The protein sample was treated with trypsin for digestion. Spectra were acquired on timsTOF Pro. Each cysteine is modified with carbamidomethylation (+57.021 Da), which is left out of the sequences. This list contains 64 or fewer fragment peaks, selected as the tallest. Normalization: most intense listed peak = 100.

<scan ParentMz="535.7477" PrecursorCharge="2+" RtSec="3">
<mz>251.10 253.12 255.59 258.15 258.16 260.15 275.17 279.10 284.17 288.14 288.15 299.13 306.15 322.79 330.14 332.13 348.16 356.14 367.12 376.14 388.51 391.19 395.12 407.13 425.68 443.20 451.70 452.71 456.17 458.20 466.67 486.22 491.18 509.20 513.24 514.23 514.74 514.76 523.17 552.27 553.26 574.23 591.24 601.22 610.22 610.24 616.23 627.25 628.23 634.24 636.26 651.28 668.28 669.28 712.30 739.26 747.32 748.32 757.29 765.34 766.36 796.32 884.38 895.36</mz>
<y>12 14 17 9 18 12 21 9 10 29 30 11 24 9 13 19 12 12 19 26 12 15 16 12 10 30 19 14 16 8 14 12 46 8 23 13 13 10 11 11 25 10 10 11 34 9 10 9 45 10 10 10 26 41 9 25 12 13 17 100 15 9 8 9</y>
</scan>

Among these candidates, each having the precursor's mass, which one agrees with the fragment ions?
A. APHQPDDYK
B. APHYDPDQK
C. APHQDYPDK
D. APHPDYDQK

APHPDYDQK, choice D. How many b and y ions does each candidate match? 3 for A, 5 for B, 4 for C and 7 for D.

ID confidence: 99%
Ion assignments:
275.17  y2
553.26  y4
668.28  y5
765.34  y6
451.70  y7^2+
306.15  b3
796.32  b7
258.15  y2-NH3
747.32  y6-H2O
748.32  y6-NH3
884.38  y7-H2O
288.15  b3-H2O
491.18  internal-PDYD